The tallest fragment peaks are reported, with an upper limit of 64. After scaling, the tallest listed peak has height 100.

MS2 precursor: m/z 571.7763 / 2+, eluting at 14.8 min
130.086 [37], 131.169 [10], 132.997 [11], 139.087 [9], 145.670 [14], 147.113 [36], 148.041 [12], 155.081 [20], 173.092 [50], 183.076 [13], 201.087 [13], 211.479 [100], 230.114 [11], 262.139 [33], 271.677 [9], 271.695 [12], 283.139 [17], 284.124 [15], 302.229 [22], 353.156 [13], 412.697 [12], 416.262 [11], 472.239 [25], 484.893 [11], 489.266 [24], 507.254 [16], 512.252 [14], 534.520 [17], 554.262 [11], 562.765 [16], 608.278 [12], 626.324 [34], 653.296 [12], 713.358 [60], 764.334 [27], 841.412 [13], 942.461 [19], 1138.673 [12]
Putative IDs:
* EATQSHQVDK - 0.99
PTMs: none; Chemical formula: C46H75N15O19; Bonds covered: 8 of 9; Protein's organism: Mus musculus; Neutral mass: 1141.538 Da
Annotated peaks: {"y1-NH3": 130.086, "y1": 147.113, "a2": 173.092, "b2-H2O": 183.076, "b2": 201.087, "int(TQ)": 230.114, "y2": 262.139, "b3-H2O": 284.124, "int(QSH)": 353.156, "y7-NH3++": 412.697, "y4-NH3": 472.239, "y4": 489.266, "y9++": 507.254, "prec-H2O++": 562.765, "y5": 626.324, "y6": 713.358, "b7-H2O": 764.334, "y7": 841.412, "y8": 942.461}

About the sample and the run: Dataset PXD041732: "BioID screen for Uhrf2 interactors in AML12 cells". The origin of the sample is Mus musculus. Sample conditions: strain: AML12; material: hepatocyte cell line cells; genotype: doxycycline-inducible Uhrf2-BioID; treatment: doxycycline + MG-132; dose: doxycycline 10 ug/ml, MG-132 5 uM; medium: DMEM, 10% FBS, 1% penicillin/streptomycin, 50 uM biotin; extract: streptavidin pull-down of biotinylated proteins. The peptides result from digestion with trypsin. These spectra were measured on Q Exactive HF.